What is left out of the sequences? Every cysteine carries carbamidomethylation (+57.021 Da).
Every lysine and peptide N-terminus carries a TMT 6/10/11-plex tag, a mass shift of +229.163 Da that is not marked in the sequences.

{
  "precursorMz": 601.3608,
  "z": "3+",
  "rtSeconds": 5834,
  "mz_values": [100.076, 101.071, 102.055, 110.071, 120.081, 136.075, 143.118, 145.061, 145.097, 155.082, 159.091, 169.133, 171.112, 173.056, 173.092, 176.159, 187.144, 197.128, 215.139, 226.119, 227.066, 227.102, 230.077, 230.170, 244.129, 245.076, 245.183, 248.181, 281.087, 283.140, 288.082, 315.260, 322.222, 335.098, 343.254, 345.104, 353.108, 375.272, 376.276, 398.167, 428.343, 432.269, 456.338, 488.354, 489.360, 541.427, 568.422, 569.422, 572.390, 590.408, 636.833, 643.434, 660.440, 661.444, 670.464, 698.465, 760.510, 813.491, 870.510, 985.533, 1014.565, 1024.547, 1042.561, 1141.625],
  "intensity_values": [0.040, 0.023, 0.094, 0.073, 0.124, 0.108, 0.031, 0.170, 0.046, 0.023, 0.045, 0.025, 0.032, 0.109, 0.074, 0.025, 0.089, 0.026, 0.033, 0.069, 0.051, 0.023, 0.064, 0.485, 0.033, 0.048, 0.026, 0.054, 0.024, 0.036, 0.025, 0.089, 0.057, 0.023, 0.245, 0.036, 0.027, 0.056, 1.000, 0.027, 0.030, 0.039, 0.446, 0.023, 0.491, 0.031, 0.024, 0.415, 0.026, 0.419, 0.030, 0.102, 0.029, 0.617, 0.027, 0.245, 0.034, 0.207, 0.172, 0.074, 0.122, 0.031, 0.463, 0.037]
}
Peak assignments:
imm E 102.055
internal VA-CO 143.118
internal DG-CO 145.061
internal AT-CO 145.097
internal AT-H2O 155.082
internal VA 171.112
internal DG 173.056
internal AT 173.092
internal TL-CO 187.144
internal TL-H2O 197.128
internal TL 215.139
internal ED-H2O 227.066
internal GN[Deamidated]G 230.077
intact tag 230.170
internal ED 245.076
y2++ 245.183
internal DGN[Deamidated] 288.082
a1 315.260
y4-H2O++ 322.222
b1 343.254
internal DGN[Deamidated]G 345.104
y1 376.276
a2 428.343
b2 456.338
y2 489.360
a3 541.427
b3 569.422
y3 590.408
y4-H2O 643.434
y4 661.444
b4 698.465
y5 760.510
b5 813.491
b6 870.510
b7 985.533
a8 1014.565
b8-H2O 1024.547
b8 1042.561
b9 1141.625
Match: ILIEDGN[Deamidated]GVATLK
Estimated confidence: very strong, 99%
Modifications: deamidation on N7; Formula: C75[13C]8H142N16[15N]2O25; Calculated mass: 1801.0603 Da; Precursor error: +0.2 ppm; Matched intensity: 87%; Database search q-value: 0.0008; Protein: Complement C3 (C3, A0A8C0NYP3); Position in protein: 340-352; Organism: Canis lupus; Residues whose order the peaks leave open: none

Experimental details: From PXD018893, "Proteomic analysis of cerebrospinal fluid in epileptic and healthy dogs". Taxon: Canis lupus familiaris. Sample details: material: cerebrospinal fluid. Proteins were proteolysed with trypsin. MS instrument: Q Exactive Plus.